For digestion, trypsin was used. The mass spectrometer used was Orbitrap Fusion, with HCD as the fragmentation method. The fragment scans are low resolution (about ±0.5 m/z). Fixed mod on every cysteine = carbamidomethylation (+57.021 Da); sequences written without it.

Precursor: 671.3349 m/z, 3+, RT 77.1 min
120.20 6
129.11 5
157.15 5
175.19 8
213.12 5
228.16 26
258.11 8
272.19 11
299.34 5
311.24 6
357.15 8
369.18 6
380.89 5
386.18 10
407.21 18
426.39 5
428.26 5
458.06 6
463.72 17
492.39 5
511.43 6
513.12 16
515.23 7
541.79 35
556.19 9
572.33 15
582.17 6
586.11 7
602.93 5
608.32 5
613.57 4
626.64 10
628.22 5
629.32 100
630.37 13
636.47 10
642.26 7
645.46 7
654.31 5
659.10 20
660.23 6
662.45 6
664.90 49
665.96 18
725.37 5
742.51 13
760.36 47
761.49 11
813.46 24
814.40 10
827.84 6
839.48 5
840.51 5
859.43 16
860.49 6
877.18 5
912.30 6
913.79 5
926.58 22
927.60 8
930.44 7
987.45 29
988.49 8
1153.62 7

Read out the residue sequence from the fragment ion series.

From precursor m/z 671.3349 and charge 3+, the neutral mass comes to 2010.983 Da.

y series read C-terminus first; origin at water plus a proton (19.018):
y1 175.19: +156.17 = R
y2 272.19: +97.00 = P
y3 386.18: +113.99 = N
y4 515.23: +129.05 = E
y5 572.33: +57.10 = G
y6 629.32: +56.99 = G
y7 760.36: +131.04 = M
y8 859.43: +99.07 = V
y9 930.44: +71.01 = A
y10 987.45: +57.01 = G
The gap from the last y ion to the whole peptide (MH+) is 1024.54, which corresponds to a gap that this step does not resolve

Take a proton (1.007) as the start and read the b series from the N-terminus:
b2 228.16: +227.15 = perhaps A + R, or K/Q + V, or L/I + N (order unknown)
b3 357.15: +128.99 = E
b4 428.26: +71.11 = A
b? 556.19: +127.93 = perhaps K/Q, or A + G (order unknown)
b? 813.46: +257.27 = perhaps A + W, or C(+57.02) + P, or E + K/Q, or R + T (order unknown)
b? 926.58: +113.12 = L/I
b? 1153.62: +227.04 = perhaps A + R, or K/Q + V, or L/I + N (order unknown)

Across the two ladders, b 926.58 to the complement of y 987.45: 98.97 = V

Sequence with mass gaps: {227.15}EA{127.93}{257.27}LVGAVMGGENPR. L stands for leucine or isoleucine, which have the same mass.

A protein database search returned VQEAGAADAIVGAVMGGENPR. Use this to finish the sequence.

- VQ: calculated 227.127, observed 227.15
- GA: calculated 128.059, observed 127.93
- ADA: calculated 257.101, observed 257.27
Peptide mass: 2010.979 Da (calculated).

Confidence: 0.99
Explained peaks:
m/z 175.19: y1
m/z 272.19: y2
m/z 386.18: y3
m/z 515.23: y4
m/z 258.11: y4++
m/z 572.33: y5
m/z 629.32: y6
m/z 760.36: y7
m/z 380.89: y7++
m/z 859.43: y8
m/z 930.44: y9
m/z 987.45: y10
m/z 228.16: b2
m/z 357.15: b3
m/z 428.26: b4
m/z 556.19: b6
m/z 813.46: b9
m/z 407.21: b9++
m/z 926.58: b10
m/z 463.72: b10++
m/z 513.12: b11++
m/z 541.79: b12++
m/z 1153.62: b13
m/z 157.15: y1-H2O
m/z 369.18: y3-NH3
m/z 725.37: b8-NH3
m/z 630.37: y6 isotope
m/z 761.49: y7 isotope
m/z 814.40: b9 isotope
m/z 860.49: y8 isotope
m/z 927.60: b10 isotope
m/z 988.49: y10 isotope